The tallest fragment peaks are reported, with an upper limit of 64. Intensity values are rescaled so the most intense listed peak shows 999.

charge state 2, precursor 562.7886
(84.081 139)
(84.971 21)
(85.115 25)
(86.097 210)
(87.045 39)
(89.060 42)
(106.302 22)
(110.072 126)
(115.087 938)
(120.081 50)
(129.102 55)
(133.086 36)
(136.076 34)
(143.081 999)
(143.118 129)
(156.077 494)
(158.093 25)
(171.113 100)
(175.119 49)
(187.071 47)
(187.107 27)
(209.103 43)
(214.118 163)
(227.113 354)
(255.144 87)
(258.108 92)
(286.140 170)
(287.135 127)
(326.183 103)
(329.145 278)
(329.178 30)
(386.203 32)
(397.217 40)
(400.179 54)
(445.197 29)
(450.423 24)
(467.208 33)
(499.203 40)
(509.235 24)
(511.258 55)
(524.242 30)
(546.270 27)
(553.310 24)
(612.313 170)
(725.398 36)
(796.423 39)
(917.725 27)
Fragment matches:
- 156.077: y1 +H
- 227.113: y2 +A
- 326.183: y3 +V
- 397.217: y4 +A
- 511.258: y5 +N
- 612.313: y6 +T
- 725.398: y7 +L
- 796.423: y8 +A
- 143.081: b1 +(carb)-V
- 214.118: b2 +A
- 329.145: b3 +D
- 400.179: b4 +A
- 209.103: y2-H2O
- 115.087: a1
- 143.118: internal-AV-CO
- 171.113: internal-AV
- 187.071: internal-AD
- 258.108: internal-ADA
- 287.135: internal-TNA
- 386.203: internal-TNAV
- 86.097: immonium L/I
- 110.072: immonium H
Candidate peptides:
1) (carb)-VADALTNAVAH | 99%
Modifications: carbamylation on the N-terminus
Monoisotopic mass: 1123.5622 Da
Error: +0.4 ppm
Explained intensity: 81%
Bonds covered: 10 of 10
Protein match: Hemoglobin subunit alpha (HBA1, P69905)
Measured neutral mass: 1123.563 Da
Order taken from the database: none

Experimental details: Species of origin: Homo sapiens. Pilot study comparing proteomics quantification strategies (label-free, tandem mass tag labelling and data-independent acquisition) on lung squamous cell carcinomas and adjacent lung tissues. This dataset is the label-free arm: four tumour and four adjacent non-tumour tissue samples, each split into 12 basic reversed-phase fractions and injected in duplicate. Sample conditions: material: lung tissue; clinical group: adjacent non-tumor lung; method: label-free LC-MS/MS, Q Exactive, basic reversed-phase fractionation; fraction: bRPLC fraction 04. MS2 fragmentation method: HCD.